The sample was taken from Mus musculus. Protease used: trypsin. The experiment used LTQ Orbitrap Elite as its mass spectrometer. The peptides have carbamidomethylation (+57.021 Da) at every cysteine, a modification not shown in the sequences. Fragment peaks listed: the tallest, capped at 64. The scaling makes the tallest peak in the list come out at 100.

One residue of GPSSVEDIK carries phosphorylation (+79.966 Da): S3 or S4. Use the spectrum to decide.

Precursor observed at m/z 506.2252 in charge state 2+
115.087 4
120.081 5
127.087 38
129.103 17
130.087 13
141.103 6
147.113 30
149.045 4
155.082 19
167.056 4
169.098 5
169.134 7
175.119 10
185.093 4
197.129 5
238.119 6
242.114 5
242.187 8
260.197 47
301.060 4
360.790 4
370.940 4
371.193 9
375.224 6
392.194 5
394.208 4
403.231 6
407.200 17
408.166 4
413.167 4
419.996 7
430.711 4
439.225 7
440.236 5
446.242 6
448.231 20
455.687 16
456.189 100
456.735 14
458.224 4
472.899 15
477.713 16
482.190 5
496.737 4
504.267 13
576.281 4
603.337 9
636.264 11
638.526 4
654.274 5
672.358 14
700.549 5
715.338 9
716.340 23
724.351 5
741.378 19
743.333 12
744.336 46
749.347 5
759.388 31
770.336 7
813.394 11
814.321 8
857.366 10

b3 at 242.114 and y6 at 770.336 can be explained by S4 but not by S3. The peptide is GPSS[Phospho]VEDIK; the site is S4.

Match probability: 99%
Ion assignments: 127.087 a2 | 129.103 y1-H2O | 130.087 y1-NH3 | 147.113 y1 | 155.082 b2 | 242.114 b3 | 242.187 y2-H2O | 260.197 y2 | 375.224 y3 | 477.713 y8^2+ | 504.267 y4 | 603.337 y5 | 654.274 b7-H3PO4 | 672.358 y6-H3PO4 | 759.388 y7-H3PO4 | 770.336 y6 | 857.366 y7